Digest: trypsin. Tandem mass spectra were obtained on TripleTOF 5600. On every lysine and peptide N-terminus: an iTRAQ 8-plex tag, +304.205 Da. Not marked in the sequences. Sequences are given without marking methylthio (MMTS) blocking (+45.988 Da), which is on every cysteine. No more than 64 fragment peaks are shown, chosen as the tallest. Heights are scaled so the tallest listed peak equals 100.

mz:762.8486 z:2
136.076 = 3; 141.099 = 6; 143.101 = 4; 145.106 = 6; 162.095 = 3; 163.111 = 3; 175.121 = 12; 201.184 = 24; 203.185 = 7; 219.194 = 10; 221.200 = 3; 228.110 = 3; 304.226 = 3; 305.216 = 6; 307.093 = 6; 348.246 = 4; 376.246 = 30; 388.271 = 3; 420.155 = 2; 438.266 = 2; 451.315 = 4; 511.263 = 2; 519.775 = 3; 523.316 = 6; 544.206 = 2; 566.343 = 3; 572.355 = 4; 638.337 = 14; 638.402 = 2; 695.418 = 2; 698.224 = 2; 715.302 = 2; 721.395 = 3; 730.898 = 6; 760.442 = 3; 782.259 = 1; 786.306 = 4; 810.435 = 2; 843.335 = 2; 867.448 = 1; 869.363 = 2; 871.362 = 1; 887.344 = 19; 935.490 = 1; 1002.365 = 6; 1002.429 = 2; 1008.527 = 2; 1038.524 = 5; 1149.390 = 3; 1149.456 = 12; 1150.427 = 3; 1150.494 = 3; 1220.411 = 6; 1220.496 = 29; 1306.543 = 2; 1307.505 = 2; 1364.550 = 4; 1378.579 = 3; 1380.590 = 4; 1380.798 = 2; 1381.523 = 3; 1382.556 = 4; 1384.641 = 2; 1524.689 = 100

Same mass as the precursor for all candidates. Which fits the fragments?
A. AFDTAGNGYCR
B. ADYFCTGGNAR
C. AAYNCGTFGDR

Option A. Matched b and y ion counts: 12 for A, 4 for B and 3 for C.

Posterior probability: 0.99
Explained peaks: 136.08 immonium Y, 175.12 y1, 307.09 y2-NH3, 376.25 b1, 523.32 b2, 544.21 y4, 638.34 b3, 721.40 b4-H2O, 786.31 y7, 810.44 b5, 867.45 b6, 887.34 y8, 1002.37 y9, 1038.52 b8, 1149.46 y10, 1524.69 prec